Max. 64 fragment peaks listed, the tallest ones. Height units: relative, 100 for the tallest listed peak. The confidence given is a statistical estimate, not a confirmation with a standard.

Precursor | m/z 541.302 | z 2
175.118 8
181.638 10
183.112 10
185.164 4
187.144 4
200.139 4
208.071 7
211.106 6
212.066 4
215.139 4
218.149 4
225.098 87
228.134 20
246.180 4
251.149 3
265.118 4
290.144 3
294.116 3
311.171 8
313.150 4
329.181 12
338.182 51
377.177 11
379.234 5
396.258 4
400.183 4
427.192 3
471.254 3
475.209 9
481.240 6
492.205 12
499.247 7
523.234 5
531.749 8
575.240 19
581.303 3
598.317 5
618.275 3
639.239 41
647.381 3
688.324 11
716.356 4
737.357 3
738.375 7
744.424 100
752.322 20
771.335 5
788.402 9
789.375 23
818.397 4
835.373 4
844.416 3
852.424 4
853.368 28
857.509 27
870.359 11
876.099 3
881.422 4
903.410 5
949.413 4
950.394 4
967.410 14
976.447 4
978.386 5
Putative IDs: {"SHIPTNSVVK": "98%"}
Mods: none
Chemical formula: C47H80N14O15
Calculated mass: 1080.5928 Da
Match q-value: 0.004
Taxon: Saccharomyces cerevisiae
Specificity: one end was not made by the enzyme
Order taken from the database: S1-H2, P4-S7, V9-K10
Fragment annotation:
b2: 225.098
y2: 246.180
internal PTN: 313.150
b3: 338.182
internal PTNS: 400.183
internal PTNSV: 499.247
internal PTNSVV: 598.317
b7: 737.357
y7: 744.424
y8: 857.509

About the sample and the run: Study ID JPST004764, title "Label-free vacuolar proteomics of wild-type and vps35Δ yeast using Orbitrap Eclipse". Taxonomy: Saccharomyces cerevisiae. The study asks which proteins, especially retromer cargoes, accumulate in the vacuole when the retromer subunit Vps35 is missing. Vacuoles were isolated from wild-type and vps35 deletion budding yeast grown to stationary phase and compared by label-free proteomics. Vacuole isolation from stationary-phase cells; digestion with the Preomics iST kit; label-free DDA on an Orbitrap Eclipse with FAIMS (-45/-65 V); Proteome Discoverer search against UniProt yeast, 1% FDR. Recorded for this sample: strain: BY4741; material: isolated vacuoles; genotype: wild type; time: stationary phase. Protease used: trypsin. For these measurements the instrument was Orbitrap Eclipse and fragmentation was done by HCD.